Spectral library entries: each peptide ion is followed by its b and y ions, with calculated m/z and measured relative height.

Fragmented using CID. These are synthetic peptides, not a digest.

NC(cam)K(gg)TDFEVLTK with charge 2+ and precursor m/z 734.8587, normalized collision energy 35
248.160	12	y2
275.081	8	b2
295.181	1	y5^2
361.245	21	y3
367.150	1	b5^2
426.229	10	y7^2
440.685	3	b6^2
460.313	23	y4
476.753	1	y8^2
505.206	6	b7^2
517.219	23	b3
554.740	3	b8^2
589.356	16	y5
597.822	15	y9^2
611.282	1	b9^2
618.266	7	b4
661.806	12	b10^2
677.837	100	y10^2
851.451	31	y7
880.362	8	b6
952.499	77	y8
1009.404	10	b7
1108.473	11	b8
1194.636	31	y9
1221.557	14	b9
1322.604	11	b10

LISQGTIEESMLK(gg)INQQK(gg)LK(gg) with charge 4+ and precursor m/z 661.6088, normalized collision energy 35
227.175	4	b2
261.156	4	y1
374.240	3	y2
442.266	1	b4
493.773	2	y6^2
550.315	6	y7^2
558.310	2	y11^3
600.335	3	b6
601.324	2	y12^3
616.378	4	y3
644.339	4	y13^3
671.383	6	y8^2
682.033	2	y14^3
713.419	2	b7
727.926	11	y9^2
734.723	3	y16^3
744.436	1	y4
757.398	2	b18^3
772.903	2	b13^2
777.409	1	y17^3
793.446	8	y10^2
795.093	5	b19^3
806.420	100	y18^3
829.445	2	b14^2
836.962	9	y11^2
842.462	2	b8
844.115	3	y19^3
872.495	1	y5
886.467	1	b15^2
901.483	6	y12^2
966.004	3	y13^2
971.504	1	b9
1022.546	3	y14^2
1058.536	2	b10
1101.581	2	y16^2

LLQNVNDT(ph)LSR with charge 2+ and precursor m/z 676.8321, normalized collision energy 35
227.175	7	b2
262.151	22	y2
355.234	20	b3
375.235	16	y3
442.697	2	y7^2
469.277	10	b4
499.719	2	y8^2
556.249	17	y4
563.748	100	y9^2
568.345	38	b5
620.290	28	y10^2
671.276	3	y5
682.388	1	b6
785.319	78	y6
797.415	8	b7
884.387	15	y7
978.429	1	b8
998.430	39	y8
1091.513	3	b9
1126.489	5	y9
1178.545	3	b10